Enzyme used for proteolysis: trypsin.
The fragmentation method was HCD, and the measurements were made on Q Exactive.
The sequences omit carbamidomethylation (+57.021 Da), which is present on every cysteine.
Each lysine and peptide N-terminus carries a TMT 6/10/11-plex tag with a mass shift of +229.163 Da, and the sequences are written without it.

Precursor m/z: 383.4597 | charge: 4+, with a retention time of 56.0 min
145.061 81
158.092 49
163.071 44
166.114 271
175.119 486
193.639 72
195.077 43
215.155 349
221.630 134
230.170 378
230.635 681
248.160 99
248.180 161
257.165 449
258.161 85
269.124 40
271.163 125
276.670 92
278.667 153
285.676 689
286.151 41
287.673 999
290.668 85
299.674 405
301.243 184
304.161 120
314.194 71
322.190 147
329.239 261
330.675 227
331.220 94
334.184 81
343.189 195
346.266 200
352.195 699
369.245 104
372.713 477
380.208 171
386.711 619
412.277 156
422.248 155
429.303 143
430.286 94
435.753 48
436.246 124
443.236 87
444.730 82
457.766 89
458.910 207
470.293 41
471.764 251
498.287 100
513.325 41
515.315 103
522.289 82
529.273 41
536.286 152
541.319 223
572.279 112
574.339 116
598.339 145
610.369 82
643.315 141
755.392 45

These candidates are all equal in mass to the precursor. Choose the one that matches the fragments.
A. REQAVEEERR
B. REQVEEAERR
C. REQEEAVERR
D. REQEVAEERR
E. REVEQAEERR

D, sequence REQEVAEERR.

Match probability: 99%
Identified fragments: 158.092 -> y1-17, 166.114 -> y2^2, 175.119 -> y1, 193.639 -> b1^2, 221.630 -> y3-18^2, 230.170 -> whole tag, 230.635 -> y3^2, 258.161 -> b2^2, 286.151 -> y4-18^2, 314.194 -> y2-17, 322.190 -> b3^2, 330.675 -> y5^2, 331.220 -> y2, 380.208 -> y6^2, 386.711 -> b4^2, 436.246 -> b5^2, 443.236 -> y3-17, 444.730 -> y7^2, 471.764 -> b6^2, 498.287 -> b2-17, 515.315 -> b2, 536.286 -> b7^2, 572.279 -> y4-17, 643.315 -> y5-17, 755.392 -> b4-17